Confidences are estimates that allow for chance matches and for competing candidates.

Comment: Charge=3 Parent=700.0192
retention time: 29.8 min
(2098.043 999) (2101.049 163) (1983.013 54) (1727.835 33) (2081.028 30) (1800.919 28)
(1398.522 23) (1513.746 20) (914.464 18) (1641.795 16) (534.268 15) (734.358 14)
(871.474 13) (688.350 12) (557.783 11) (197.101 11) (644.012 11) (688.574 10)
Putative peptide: DRVSQATLNQFSAEYRGR (low, 60%)
Peak labels:
1727.84 → y15
1983.01 → y17
871.47 → b8
534.27 → y4-NH3
734.36 → y6-NH3
2098.04 → precursor

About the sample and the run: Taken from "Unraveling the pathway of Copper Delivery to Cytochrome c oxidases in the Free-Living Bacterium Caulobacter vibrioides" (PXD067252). Sample from Caulobacter vibrioides NA1000. Sample details: strain: NA1000; material: whole cells. Proteolysis: trypsin. Measurements were performed with timsTOF Pro as the instrument.